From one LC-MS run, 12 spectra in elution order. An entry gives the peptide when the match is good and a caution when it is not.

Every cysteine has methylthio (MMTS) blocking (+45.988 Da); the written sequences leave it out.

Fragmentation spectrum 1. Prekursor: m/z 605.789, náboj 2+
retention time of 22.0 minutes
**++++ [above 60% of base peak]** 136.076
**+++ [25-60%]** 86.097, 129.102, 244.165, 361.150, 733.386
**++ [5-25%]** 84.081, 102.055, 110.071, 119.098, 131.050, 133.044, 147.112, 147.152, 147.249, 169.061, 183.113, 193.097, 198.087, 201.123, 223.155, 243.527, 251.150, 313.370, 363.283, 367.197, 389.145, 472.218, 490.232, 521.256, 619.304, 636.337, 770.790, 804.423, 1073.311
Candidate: EGGYAPSYAAPK
Confidence: 90%
Alternative assignments: none found
PTMs: none
Bonds covered: 5 of 11
Measured neutral mass: 1209.563 Da
Assigned peaks: {"84.081": "immonium K-NH3", "102.055": "a1", "129.102": "y1-H2O", "136.076": "immonium Y", "147.112": "y1", "169.061": "b2-H2O", "244.165": "y2", "367.197": "y7++", "389.145": "b4-H2O", "490.232": "internal-PSYAA", "619.304": "y6-NH3", "636.337": "y6", "733.386": "y7", "804.423": "y8"}

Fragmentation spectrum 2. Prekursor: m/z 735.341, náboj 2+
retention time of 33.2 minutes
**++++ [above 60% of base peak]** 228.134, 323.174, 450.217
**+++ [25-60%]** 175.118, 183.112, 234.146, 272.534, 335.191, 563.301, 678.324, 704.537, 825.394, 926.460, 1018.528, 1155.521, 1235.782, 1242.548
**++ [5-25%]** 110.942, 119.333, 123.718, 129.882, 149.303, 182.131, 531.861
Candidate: LNSDNTFDIDTSK
Confidence: 99%
Alternative assignments: none found
PTMs: none
Bonds covered: 9 of 12
Measured neutral mass: 1468.667 Da
Assigned peaks: {"228.134": "b2", "234.146": "y2", "335.191": "y3", "450.217": "y4", "563.301": "y5", "678.324": "y6", "825.394": "y7", "926.460": "y8", "1155.521": "y10", "1242.548": "y11"}

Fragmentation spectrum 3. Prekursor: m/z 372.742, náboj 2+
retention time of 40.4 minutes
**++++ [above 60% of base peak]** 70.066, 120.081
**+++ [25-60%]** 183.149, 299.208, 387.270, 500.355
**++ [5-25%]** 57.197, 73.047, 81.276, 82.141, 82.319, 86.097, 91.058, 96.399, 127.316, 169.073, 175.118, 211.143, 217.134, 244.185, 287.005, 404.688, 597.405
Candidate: unidentified
Measured neutral mass: 743.469 Da

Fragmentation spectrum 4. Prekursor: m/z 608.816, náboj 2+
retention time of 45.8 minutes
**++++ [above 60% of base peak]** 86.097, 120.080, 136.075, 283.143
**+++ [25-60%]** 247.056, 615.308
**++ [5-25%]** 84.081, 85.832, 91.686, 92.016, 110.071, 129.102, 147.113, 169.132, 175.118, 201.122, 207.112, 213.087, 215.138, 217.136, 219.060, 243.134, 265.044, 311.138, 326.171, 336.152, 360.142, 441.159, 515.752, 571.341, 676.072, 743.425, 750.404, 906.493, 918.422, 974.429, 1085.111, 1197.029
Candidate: no peptide assigned
Measured neutral mass: 1215.617 Da

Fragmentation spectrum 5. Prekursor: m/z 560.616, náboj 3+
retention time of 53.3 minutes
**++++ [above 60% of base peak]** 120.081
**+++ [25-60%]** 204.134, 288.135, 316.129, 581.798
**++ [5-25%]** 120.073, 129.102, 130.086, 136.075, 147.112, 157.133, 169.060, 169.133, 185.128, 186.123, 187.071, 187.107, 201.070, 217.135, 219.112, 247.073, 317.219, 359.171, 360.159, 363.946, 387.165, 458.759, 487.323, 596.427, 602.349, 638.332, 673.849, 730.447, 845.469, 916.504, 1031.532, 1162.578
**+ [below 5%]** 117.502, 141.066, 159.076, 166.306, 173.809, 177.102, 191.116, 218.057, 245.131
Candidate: unassigned
Measured neutral mass: 1678.826 Da

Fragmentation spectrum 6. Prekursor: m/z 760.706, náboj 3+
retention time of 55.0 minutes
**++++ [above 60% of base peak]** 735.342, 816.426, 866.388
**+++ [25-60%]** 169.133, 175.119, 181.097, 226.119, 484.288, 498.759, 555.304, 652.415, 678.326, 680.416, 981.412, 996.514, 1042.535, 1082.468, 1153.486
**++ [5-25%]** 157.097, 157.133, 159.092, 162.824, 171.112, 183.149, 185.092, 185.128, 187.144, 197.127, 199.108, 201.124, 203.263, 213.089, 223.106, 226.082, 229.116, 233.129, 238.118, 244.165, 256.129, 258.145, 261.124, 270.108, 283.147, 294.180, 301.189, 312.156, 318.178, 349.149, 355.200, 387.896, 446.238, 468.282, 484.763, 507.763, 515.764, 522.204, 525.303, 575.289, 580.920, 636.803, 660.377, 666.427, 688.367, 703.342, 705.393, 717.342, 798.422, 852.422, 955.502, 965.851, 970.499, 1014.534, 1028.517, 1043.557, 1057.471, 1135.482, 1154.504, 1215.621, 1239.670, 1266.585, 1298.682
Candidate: unassigned
Measured neutral mass: 2279.096 Da

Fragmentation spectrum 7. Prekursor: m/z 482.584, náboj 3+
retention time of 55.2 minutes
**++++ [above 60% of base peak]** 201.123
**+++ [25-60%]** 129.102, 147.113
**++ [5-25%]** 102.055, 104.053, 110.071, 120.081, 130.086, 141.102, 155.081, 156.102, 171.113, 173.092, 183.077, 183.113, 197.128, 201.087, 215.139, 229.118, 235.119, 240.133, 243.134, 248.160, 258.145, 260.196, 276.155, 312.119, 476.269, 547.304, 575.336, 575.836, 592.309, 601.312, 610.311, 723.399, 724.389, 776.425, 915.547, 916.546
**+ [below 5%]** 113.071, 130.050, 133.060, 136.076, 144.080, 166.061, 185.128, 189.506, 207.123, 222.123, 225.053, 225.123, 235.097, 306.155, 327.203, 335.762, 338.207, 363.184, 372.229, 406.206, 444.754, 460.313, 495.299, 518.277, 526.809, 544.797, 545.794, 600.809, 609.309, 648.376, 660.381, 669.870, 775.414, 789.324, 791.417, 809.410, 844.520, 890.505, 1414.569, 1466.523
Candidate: not identified
Measured neutral mass: 1444.730 Da

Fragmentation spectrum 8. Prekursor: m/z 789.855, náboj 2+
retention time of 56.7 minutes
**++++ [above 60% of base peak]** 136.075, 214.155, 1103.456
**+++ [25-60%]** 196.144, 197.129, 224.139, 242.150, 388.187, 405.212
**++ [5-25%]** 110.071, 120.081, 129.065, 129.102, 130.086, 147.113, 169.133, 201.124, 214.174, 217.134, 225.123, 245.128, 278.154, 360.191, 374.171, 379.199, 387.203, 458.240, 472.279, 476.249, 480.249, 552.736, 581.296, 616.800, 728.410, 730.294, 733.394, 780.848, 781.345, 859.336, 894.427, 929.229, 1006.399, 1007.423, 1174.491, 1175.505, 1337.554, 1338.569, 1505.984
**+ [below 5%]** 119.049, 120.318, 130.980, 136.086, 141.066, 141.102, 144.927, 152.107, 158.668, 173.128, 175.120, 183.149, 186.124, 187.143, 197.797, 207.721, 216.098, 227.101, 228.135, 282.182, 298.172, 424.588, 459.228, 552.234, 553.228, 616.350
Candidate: not identified
Measured neutral mass: 1577.695 Da

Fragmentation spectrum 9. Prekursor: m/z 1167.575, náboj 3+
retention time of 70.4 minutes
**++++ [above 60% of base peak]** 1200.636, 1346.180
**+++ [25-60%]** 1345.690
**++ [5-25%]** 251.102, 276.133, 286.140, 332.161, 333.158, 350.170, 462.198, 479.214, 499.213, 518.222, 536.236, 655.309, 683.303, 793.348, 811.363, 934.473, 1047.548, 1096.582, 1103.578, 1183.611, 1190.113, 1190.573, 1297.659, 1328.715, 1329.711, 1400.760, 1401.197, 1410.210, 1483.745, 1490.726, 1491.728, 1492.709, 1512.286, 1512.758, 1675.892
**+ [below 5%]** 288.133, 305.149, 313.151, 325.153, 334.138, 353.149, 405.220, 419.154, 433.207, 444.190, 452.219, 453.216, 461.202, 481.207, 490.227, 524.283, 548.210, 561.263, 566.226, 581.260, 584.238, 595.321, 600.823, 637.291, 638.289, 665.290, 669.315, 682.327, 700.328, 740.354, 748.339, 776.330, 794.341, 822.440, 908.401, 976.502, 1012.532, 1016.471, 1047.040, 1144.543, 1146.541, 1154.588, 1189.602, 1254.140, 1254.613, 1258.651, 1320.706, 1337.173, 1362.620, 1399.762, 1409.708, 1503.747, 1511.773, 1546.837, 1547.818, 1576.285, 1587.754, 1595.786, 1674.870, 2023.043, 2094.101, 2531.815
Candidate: SYVEGFQPSQADVAAFEQFAKPPPSNLAYVSR
Confidence: 99%
Alternative assignments: none found
PTMs: none
Bonds covered: 19 of 31
Measured neutral mass: 3499.703 Da
Assigned peaks: {"251.102": "b2", "276.133": "internal-FQ", "286.140": "internal-VEG", "313.151": "internal-QPS", "332.161": "b3-H2O", "333.158": "internal-GFQ", "334.138": "internal-EGF", "350.170": "b3", "433.207": "internal-VEGF", "461.202": "b4-H2O", "462.198": "internal-EGFQ", "479.214": "b4", "499.213": "internal-PSQAD", "518.222": "b5-H2O", "524.283": "y4", "536.236": "b5", "595.321": "y5", "600.823": "y11++", "655.309": "a6", "665.290": "b6-H2O", "683.303": "b6", "793.348": "b7-H2O", "794.341": "b7-NH3", "811.363": "b7", "822.440": "y7", "908.401": "b8", "1047.040": "y19++", "1047.548": "y19++ M+1", "1096.582": "y20++", "1103.578": "y10", "1183.611": "y11-NH3", "1189.602": "y22++", "1190.113": "y22++ M+1", "1190.573": "b22-H2O++", "1200.636": "y11", "1328.715": "y12", "1329.711": "y12 M+1", "1337.173": "y25-NH3++", "1345.690": "y25++", "1399.762": "y13", "1400.760": "y13 M+1", "1401.197": "y26-NH3++", "1409.708": "y26++", "1410.210": "y26++ M+1", "1511.773": "y28++", "1512.286": "y28++ M+1", "1546.837": "y14", "1576.285": "y29++", "1674.870": "y15"}

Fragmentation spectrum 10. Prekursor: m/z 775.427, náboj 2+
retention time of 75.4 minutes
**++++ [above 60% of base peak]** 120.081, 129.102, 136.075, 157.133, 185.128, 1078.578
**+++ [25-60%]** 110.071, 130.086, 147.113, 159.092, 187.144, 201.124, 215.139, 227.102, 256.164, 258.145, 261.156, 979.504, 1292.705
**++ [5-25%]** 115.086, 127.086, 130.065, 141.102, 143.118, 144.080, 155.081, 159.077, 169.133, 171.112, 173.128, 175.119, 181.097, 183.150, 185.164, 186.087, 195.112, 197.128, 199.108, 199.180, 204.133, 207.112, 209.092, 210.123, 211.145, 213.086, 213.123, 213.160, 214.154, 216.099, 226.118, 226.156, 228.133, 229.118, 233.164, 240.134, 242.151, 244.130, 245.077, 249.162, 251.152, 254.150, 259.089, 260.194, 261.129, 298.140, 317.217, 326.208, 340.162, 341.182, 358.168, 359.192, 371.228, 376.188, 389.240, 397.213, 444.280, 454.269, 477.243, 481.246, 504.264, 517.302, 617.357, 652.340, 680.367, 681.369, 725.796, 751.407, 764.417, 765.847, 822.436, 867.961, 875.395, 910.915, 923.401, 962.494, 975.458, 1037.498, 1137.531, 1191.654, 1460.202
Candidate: TGVTLVNTFIDELK
Confidence: 99%
Alternative assignments: none found
PTMs: none
Bonds covered: 11 of 13
Measured neutral mass: 1548.839 Da
Assigned peaks: {"120.081": "immonium F", "129.102": "y1-H2O", "130.086": "y1-NH3", "147.113": "y1", "159.077": "b2", "240.134": "b3-H2O", "258.145": "b3", "260.194": "y2", "341.182": "b4-H2O", "359.192": "b4", "371.228": "y3-H2O", "376.188": "internal-FID", "389.240": "y3", "454.269": "b5-H2O", "481.246": "y8-H2O++", "504.264": "y4", "617.357": "y5", "764.417": "y6", "962.494": "y8-NH3", "979.504": "y8", "1078.578": "y9", "1191.654": "y10", "1292.705": "y11"}

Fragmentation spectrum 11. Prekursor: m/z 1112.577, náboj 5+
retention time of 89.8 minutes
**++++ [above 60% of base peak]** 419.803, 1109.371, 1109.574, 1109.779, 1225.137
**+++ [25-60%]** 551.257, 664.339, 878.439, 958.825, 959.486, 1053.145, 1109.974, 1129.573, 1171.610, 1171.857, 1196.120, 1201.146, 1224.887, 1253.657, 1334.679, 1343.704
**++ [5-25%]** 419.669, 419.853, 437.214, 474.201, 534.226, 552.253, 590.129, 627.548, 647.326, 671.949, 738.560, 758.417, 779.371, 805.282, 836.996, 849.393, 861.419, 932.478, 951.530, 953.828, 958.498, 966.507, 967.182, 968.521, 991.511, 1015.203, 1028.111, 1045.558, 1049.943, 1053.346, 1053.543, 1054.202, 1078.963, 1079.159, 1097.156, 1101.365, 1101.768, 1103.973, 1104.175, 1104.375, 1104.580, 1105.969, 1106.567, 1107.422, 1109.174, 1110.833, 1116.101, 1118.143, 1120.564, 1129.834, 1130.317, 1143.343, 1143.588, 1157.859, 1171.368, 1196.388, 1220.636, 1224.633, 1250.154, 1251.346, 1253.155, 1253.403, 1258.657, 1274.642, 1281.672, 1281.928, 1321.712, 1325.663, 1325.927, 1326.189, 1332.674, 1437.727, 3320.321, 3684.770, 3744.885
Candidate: no reliable match
Measured neutral mass: 5557.849 Da

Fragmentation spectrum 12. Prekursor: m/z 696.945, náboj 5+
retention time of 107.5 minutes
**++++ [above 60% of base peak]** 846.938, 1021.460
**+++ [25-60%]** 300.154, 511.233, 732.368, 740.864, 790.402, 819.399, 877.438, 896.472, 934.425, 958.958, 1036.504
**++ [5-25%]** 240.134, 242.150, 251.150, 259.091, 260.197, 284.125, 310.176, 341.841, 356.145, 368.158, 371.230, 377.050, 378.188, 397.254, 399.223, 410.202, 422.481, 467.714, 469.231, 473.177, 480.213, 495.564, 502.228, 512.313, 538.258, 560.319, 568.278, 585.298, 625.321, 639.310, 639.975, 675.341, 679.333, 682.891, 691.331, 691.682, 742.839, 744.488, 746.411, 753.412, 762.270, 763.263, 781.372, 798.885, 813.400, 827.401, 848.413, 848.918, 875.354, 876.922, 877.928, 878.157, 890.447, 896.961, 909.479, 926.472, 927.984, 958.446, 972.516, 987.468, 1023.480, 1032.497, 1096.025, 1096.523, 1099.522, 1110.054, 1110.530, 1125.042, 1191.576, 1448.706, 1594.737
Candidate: VGPEELKPALSMCTHLVYGFAGISDSGDYHIK
Confidence: 90%
Alternative assignments: none found
PTMs: only the fixed ones
Bonds covered: 15 of 31
Measured neutral mass: 3479.689 Da
Assigned peaks: {"242.150": "internal-AGI", "260.197": "y2", "284.125": "internal-GPE", "356.145": "internal-PEE", "368.158": "internal-YGF", "371.230": "internal-ELK", "397.254": "y3", "410.202": "y7++", "467.714": "y8++", "469.231": "internal-PEEL", "473.177": "internal-GDYH", "502.228": "y9-H2O++", "511.233": "y9++", "560.319": "y4", "625.321": "b6", "675.341": "y5", "691.331": "b19+++", "732.368": "y6", "742.839": "b14-H2O++", "753.412": "b7", "819.399": "y7", "876.922": "b16++", "926.472": "b17++", "934.425": "y8", "1021.460": "y9", "1036.504": "b19++", "1110.054": "b20++", "1191.576": "y11"}

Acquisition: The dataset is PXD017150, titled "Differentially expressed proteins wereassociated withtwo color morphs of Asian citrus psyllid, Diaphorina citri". Taxon: Diaphorina citri. The protein sample was treated with trypsin for digestion. Spectra from Q Exactive.